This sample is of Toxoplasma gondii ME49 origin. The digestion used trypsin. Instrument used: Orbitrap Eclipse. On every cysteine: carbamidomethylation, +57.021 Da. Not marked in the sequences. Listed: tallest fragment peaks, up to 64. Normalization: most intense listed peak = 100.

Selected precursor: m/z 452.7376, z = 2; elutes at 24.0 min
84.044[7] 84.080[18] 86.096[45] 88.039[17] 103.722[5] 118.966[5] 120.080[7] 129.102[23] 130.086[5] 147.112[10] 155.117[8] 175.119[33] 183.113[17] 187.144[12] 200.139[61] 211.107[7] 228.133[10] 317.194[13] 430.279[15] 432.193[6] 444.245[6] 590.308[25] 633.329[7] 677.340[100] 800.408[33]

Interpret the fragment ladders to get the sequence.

Precursor at m/z 452.7376 and 2+, hence neutral mass 903.461 Da.

y-ion ladder, read starting at the C-terminus, from H2O plus a proton (19.018):
y1 175.119: +156.101 = R
y3 317.194: +142.075 = perhaps A + A
y4 430.279: +113.085 = L/I
y5 590.308: +160.029 = C(+57.02)
y6 677.340: +87.032 = S
What remains between the final y ion and the whole peptide (MH+)? 227.13 = possibly A + R, or L/I + N, or Q + V

Partial sequence: <gap 227.13>SCL<gap 142.075>R. Mass does not tell L from I, so L stands for either.

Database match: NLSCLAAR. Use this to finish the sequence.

227.13: NL, 227.127 by calculation
142.075: AA, 142.074 by calculation
Its calculated mass is 903.460 Da, and the precursor gives 903.461.

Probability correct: 0.99
Peak annotations: 86.096: immonium L/I, 175.119: y1, 200.139: a2, 211.107: b2-NH3, 228.133: b2, 317.194: y3, 430.279: y4, 432.193: int SCLA, 590.308: y5, 677.340: y6